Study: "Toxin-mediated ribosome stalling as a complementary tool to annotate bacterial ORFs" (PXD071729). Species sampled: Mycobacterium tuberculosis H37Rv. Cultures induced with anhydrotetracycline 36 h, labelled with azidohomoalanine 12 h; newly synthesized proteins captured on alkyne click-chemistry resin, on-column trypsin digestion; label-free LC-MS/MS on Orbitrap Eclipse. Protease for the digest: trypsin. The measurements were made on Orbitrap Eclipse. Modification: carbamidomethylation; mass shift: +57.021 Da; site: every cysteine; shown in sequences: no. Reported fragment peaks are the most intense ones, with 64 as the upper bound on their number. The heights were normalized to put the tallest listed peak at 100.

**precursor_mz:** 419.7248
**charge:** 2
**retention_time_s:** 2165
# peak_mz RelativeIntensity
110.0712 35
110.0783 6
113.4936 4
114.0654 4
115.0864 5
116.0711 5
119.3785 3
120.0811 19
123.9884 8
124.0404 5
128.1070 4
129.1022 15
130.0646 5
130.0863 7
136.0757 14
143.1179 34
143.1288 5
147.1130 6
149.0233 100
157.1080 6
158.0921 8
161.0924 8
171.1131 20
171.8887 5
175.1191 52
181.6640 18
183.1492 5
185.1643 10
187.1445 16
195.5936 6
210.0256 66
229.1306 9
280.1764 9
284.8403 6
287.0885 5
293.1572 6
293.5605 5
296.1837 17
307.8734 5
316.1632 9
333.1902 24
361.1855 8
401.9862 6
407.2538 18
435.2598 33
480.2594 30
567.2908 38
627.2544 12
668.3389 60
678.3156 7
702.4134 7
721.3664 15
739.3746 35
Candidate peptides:
  VATSFSAR - near certain
Modified residues: none; Theoretical neutral mass: 837.4345 Da; Precursor mass error: +0.7 ppm; Cleavages seen: 6 of 7; Protein: Possible triacylglycerol synthase (Diacylglycerol acyltransferase) (Rv3233c, O05878); Protein's organism: Mycobacterium tuberculosis
Annotation: 120.0811 = imm F; 143.1179 = a2; 157.1080 = y1-H2O; 158.0921 = y1-NH3; 171.1131 = b2; 175.1191 = y1; 229.1306 = y2-NH3; 316.1632 = y3-NH3; 333.1902 = y3; 361.1855 = y7-H2O++; 480.2594 = y4; 567.2908 = y5; 668.3389 = y6; 721.3664 = y7-H2O; 739.3746 = y7